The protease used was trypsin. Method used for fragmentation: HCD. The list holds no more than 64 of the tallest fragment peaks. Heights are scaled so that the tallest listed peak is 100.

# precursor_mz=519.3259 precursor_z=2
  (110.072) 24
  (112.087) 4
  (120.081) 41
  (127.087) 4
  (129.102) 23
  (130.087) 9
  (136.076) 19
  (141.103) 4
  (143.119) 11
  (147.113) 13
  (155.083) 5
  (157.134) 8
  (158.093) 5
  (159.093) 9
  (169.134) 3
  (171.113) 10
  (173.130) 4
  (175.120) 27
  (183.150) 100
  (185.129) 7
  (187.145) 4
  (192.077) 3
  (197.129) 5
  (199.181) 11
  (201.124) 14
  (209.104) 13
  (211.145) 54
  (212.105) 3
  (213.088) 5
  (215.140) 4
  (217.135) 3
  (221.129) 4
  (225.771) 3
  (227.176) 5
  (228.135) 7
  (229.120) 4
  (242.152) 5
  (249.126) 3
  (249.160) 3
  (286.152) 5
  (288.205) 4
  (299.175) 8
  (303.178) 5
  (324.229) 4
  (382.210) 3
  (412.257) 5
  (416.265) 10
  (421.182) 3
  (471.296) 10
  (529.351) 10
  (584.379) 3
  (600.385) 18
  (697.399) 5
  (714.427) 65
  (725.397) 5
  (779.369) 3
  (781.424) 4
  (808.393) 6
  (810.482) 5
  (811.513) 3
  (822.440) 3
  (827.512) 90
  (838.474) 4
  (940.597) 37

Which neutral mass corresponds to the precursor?
1036.637 Da, the result of (m/z minus 1.00728) times 2.

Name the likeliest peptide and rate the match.
PLLNALLQR
Certainty: confident

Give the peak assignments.
imm(R-17) (112.087), int AL-28 (157.134), y1-17 (158.093), y1 (175.120), a2 (183.150), int AL (185.129), int LL-28 (199.181), b2 (211.145), int LL (227.176), int LN (228.135), int LQ (242.152), y2-17 (286.152), int LNA (299.175), y2 (303.178), b3 (324.229), int LLNA (412.257), y3 (416.265), y4 (529.351), y5 (600.385), y6-17 (697.399), y6 (714.427), y7-17 (810.482), y7 (827.512), y8 (940.597)

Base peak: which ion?
The peak at m/z 183.150 is the ion a2, which here means the first 2 residues (PL), charge 1+, minus CO.

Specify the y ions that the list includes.
y1, y2, y3, y4, y5, y6, y7 and y8.

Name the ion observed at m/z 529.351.
Ion y4 is the peak at m/z 529.351: the last 4 residues (LLQR), charge 1+.

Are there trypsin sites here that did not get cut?
No site was missed.